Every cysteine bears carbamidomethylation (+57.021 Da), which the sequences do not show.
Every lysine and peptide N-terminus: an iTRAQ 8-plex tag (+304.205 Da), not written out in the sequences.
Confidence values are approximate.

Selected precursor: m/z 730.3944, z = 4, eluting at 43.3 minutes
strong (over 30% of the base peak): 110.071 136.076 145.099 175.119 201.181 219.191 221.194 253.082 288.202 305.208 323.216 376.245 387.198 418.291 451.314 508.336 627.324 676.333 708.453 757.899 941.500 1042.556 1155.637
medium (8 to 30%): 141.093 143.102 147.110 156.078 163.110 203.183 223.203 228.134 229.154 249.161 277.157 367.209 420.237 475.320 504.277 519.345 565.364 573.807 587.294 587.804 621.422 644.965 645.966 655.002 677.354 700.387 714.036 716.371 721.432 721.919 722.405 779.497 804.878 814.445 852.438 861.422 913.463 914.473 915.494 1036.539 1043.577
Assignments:
- 451.314: y1 +K
- 508.336: y2 +G
- 621.422: y3 +L
- 708.453: y4 +S
- 779.497: y5 +A
- 420.237: b1 +D
- 852.438: b5
- 700.387: b7^2 +KD
- 757.899: b8^2 +D
- 814.445: b9^2 +L
- 627.324: b11^3 +HD
- 676.333: b12^3 +M[+15.9949]
- 714.036: b13^3 +L
- 110.071: Imm-H
Best match: DGFIDKDDLHDM[+15.9949]LASLGK, 99%
PTMs: oxidation on M12; Calculated mass: 2917.5623 Da; Precursor error: -4.7 ppm; Source protein: Putative myosin regulatory light chain 2 smooth muscle (C7M84_016912, A0A423SLL0); Residues: 46-63; Species: Penaeus vannamei; Order taken from the database: G2-D5, K6-D7, H10-D11

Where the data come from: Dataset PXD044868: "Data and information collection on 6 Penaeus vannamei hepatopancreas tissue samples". Organism(s): Penaeus vannamei. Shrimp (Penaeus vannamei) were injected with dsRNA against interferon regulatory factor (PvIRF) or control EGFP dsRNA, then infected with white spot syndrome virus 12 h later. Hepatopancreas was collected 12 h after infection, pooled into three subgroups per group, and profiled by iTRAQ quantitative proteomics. Conditions of this sample: material: hepatopancreas; treatment: white spot syndrome virus infection; time: 12 h post infection. The protease here was trypsin. Run on Q Exactive HF.